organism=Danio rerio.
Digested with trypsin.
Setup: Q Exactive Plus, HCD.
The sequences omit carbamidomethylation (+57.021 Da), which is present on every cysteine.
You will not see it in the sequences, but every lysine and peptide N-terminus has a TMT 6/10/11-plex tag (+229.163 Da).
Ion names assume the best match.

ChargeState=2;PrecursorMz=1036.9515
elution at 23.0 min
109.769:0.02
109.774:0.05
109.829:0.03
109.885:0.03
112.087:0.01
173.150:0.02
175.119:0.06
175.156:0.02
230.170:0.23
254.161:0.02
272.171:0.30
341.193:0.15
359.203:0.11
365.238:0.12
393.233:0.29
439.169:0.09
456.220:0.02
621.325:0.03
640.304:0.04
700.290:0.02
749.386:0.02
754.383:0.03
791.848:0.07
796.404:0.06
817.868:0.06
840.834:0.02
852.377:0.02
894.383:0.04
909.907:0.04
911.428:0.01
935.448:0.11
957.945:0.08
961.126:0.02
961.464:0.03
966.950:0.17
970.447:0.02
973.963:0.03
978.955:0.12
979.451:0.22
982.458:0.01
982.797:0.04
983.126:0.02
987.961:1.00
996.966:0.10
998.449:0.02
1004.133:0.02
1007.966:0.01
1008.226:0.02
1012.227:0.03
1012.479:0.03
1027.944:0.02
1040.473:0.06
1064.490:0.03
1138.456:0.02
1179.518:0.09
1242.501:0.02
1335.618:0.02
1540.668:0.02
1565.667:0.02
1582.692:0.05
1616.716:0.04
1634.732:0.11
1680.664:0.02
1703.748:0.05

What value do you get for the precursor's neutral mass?
A neutral mass of 2071.888 Da follows from (m/z − 1.00728) × 2.

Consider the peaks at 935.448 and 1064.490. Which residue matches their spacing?
The distance between the peaks is 129.042, which fits the residue mass of glutamate (E), 129.043.

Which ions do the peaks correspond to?
| m/z | ion |
|---|---|
| 175.12 | y1 +R |
| 272.17 | y2 +P |
| 439.17 | y3 +S[+79.9663] |
| 894.38 | y7 |
| 1138.46 | y9 +ED |
| 1680.66 | y14 |
| 840.83 | y14^2 |
| 393.23 | b1 +Y |
| 621.33 | b3 +PM |
| 749.39 | b4 +Q |
| 935.45 | b6 +AD |
| 1064.49 | b7 +E |
| 1179.52 | b8 +D |
| 1335.62 | b9 +R |
| 1634.73 | b12 +PSD |
| 817.87 | b12^2 |
| 254.16 | y2-18 |
| 341.19 | y3-98 |
| 456.22 | y4-98 |
| 640.30 | y6-98 |
| 796.40 | y7-98 |
| 911.43 | y8-98 |
| 1040.47 | y9-98 |
| 1582.69 | y14-98 |
| 791.85 | y14-98^2 |
| 1616.72 | b12-18 |
| 1703.75 | b13-98 |
| 852.38 | b13-98^2 |
| 365.24 | a1 |
| 987.96 | prec-98^2 |
| 1027.94 | prec-18^2 |
| 112.09 | R-17 immonium |
| 230.17 | tag ion |

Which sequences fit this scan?
YPMQADEDRPSDS[+79.9663]PR
Assignment confidence: 0.99